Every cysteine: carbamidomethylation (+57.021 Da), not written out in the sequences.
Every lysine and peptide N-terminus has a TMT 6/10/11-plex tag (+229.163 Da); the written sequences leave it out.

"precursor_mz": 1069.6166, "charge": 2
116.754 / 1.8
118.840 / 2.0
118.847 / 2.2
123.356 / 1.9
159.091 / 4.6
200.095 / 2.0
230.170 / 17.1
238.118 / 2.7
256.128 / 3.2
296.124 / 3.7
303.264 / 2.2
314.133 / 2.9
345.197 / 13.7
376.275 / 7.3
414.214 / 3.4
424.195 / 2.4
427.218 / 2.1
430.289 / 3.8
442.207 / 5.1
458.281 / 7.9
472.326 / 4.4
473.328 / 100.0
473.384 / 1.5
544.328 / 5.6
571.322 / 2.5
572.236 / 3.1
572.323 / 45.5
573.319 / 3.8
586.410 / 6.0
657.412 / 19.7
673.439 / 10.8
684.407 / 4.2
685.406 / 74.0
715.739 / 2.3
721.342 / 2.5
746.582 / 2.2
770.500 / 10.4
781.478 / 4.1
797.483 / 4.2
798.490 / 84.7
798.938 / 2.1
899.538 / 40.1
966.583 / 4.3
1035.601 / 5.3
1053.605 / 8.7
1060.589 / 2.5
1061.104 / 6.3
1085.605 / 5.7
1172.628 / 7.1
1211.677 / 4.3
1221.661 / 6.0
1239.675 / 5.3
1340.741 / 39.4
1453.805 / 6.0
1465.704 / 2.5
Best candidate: DLNLLPASWPESLPK
Conf.: firm
Bonds covered: 12 of 14
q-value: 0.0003
Protein: Prostaglandin reductase 1 (PTGR1, A0A8V0XV85)
Measured neutral mass: 2137.219 Da
Ion assignments: y1 (376.275), y2 (473.328), y3 (586.410), y4 (673.439), y6 (899.538), y7 (1085.605), y10 (1340.741), y11 (1453.805), b1 (345.197), b2 (458.281), b3 (572.323), b4 (685.406), b5 (798.490), b7 (966.583), b8 (1053.605), b9 (1239.675), b8-H2O (1035.601), a2 (430.289), a3 (544.328), a4 (657.412), a5 (770.500), prec-NH3²⁺ (1061.104), int PAS-H2O (238.118), int PAS (256.128), int PES-H2O (296.124), int PES (314.133), int PESL (427.218), int PASW (442.207), W immonium (159.091), whole tag (230.170)

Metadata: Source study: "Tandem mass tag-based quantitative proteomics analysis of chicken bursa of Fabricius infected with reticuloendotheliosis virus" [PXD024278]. The sample is from Gallus gallus. Digest: trypsin. Spectra were acquired by HCD fragmentation; the instrument was Q Exactive Plus.